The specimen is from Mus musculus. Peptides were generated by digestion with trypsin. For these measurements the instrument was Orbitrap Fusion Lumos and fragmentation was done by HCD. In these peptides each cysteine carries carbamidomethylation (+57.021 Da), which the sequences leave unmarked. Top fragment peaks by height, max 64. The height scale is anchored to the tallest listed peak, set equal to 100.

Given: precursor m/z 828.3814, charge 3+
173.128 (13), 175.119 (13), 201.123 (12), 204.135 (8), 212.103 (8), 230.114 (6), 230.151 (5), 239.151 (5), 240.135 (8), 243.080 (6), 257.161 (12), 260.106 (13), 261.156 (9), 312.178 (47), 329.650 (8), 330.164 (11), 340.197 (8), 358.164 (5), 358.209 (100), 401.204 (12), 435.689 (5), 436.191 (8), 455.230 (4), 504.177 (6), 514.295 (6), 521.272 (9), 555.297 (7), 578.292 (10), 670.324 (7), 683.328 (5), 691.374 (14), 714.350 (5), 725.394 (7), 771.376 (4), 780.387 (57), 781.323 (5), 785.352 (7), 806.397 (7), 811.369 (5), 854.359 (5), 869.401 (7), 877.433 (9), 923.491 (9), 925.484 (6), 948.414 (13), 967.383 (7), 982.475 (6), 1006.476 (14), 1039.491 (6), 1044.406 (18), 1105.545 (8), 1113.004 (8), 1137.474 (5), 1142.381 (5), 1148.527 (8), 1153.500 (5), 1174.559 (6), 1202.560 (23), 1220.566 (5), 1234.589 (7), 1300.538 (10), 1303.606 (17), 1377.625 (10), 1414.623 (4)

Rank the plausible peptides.
MQEDIEMTKTQSIYDDKN[+0.9840]HR, 0.99

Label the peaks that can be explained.
mz,ion
175.12,y1
243.08,b2-17
260.11,b2
312.18,y2
340.20,int. KTQ-18
358.21,int. KTQ
504.18,b4
555.30,y4
670.32,y5
785.35,y6
869.40,y14(2+)
948.41,y7
1039.49,y17-17(2+)
1148.53,y9
1377.63,y11

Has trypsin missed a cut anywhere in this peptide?
n = 2; after K9 and K17.

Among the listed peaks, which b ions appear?
b2 and b4.